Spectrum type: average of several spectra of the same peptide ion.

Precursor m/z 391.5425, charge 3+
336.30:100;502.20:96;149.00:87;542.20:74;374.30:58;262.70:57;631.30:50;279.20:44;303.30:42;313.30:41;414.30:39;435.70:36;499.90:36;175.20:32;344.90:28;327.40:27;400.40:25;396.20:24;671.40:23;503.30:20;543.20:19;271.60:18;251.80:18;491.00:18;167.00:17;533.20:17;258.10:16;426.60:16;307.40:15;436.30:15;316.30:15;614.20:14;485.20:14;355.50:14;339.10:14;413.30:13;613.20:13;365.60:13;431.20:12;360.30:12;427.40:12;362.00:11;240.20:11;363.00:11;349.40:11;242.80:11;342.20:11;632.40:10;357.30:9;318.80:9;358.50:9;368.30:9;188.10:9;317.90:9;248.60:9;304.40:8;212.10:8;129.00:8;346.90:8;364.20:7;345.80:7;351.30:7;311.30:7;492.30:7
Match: RGVTQEQAQR
Conf.: 0.99
Chemical formula: C46H81N19O17
Monoisotopic mass: 1171.6058 Da
Bonds covered: 7 of 9
Order not fixed by the main ion series: R1-V3
Identified fragments: 175.20 = y1; 303.30 = y2; 374.30 = y3; 502.20 = y4; 631.30 = y5; 316.30 = y5^2; 313.30 = b3; 414.30 = b4; 542.20 = b5; 671.40 = b6; 336.30 = b6^2; 400.40 = b7^2; 435.70 = b8^2; 499.90 = b9^2; 503.30 = y4 isotope; 543.20 = b5 isotope; 632.40 = y5 isotope

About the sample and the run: The analysed material came from Escherichia coli. Ion dissociation was performed by CID. Low-resolution MS/MS; allow 0.5 m/z on fragment masses.